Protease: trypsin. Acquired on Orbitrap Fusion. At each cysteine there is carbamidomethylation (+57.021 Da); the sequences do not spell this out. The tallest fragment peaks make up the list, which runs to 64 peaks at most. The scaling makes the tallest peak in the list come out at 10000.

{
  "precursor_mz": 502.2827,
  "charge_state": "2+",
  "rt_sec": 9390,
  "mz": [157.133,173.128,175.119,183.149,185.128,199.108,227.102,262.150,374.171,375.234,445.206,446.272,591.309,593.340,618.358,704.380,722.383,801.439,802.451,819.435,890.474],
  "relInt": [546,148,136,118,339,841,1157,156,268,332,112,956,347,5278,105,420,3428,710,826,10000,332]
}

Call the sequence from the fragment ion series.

Precursor neutral mass is 1002.551 Da (m/z 502.2827, charge state 2+).

The y-ion series, read from the C-terminus, with a start of 19.018 (water plus a proton):
y1 175.119: +156.101 = R
y2 262.150: +87.031 = S
y3 375.234: +113.084 = L/I
y4 446.272: +71.038 = A
y5 593.340: +147.068 = F
y6 722.383: +129.043 = E
y7 819.435: +97.052 = P
y8 890.474: +71.039 = A
From the last y ion up to MH+: 113.08 = L/I

The peptide in the match is LAPEFALSR, at 1002.550 Da by calculation. The ladders do not distinguish L from I.

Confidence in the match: 99%
Annotation:
a(2) 157.133
y(1) 175.119
b(2) 185.128
PE-CO internal 199.108
PE internal 227.102
y(2) 262.150
PEF internal 374.171
y(3) 375.234
APEF internal 445.206
y(4) 446.272
y(5) 593.340
y(6) 722.383
y(7) 819.435
y(8) 890.474